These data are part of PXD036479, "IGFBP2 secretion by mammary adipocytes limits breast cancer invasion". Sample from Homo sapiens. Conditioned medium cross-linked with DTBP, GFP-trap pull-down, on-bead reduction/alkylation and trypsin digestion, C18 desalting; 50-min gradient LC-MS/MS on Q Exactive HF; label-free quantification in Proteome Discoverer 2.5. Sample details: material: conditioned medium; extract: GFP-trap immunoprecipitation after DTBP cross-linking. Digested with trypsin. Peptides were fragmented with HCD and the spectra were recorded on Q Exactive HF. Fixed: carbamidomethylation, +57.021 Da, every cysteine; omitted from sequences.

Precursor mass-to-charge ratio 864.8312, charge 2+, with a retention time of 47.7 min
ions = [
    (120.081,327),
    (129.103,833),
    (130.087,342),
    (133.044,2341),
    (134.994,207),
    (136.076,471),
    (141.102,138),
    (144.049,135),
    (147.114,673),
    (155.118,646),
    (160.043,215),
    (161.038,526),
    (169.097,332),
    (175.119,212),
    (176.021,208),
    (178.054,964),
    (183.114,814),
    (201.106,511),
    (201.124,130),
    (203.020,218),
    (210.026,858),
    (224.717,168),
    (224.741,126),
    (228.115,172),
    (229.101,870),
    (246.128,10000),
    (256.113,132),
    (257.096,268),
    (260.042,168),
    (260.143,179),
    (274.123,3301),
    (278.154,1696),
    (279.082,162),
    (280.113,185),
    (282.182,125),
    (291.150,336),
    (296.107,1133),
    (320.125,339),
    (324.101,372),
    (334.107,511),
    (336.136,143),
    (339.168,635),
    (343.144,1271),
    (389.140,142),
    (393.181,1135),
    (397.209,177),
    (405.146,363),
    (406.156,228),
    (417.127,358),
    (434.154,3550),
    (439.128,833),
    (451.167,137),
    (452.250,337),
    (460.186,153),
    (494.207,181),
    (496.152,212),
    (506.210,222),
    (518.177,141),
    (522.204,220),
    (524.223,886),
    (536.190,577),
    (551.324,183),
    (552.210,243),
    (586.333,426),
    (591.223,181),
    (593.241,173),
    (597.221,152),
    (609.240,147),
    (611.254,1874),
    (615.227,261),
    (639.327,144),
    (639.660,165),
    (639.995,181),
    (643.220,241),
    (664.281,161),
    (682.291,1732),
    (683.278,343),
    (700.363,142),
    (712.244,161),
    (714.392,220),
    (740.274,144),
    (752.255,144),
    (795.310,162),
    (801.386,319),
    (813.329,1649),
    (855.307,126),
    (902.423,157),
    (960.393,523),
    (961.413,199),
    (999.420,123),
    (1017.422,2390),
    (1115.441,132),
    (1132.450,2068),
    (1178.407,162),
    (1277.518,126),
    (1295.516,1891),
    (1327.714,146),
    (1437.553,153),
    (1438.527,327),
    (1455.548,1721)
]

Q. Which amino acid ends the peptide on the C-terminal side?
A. That is lysine (K).

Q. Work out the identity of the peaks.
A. 120.081 is immonium F; 129.103 is y1-H2O+; 130.087 is y1-NH3+; 133.044 is a1+; 136.076 is immonium Y; 147.114 is y1+; 246.128 is a2+; 256.113 is b2-H2O+; 260.143 is y2-H2O+; 274.123 is b2+; 278.154 is y2+; 296.107 is internal CY-CO; 320.125 is internal DGF; 324.101 is internal CY; 334.107 is internal SMD; 336.136 is internal GFM; 393.181 is y3+; 405.146 is internal ASMD; 406.156 is a3+; 434.154 is b3+; 439.128 is internal CYD; 451.167 is internal DGFM; 496.152 is internal CYDG; 506.210 is y4-H2O+; 524.223 is y4+; 552.210 is internal LCYD; 593.241 is y5-H2O+; 597.221 is b4+; 611.254 is y5+; 664.281 is y6-H2O+; 682.291 is y6+; 712.244 is b5+; 813.329 is y7+; 960.393 is y8+; 999.420 is y9-H2O+; 1017.422 is y9+; 1132.450 is y10+; 1295.516 is y11+; 1438.527 is y12-NH3+; 1455.548 is y12+

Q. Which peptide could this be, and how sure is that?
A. CLCYDGFMASMDMK (confidence 99%)

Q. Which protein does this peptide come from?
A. Fibrillin-2 (FBN2, P35556), residues 1308 to 1321.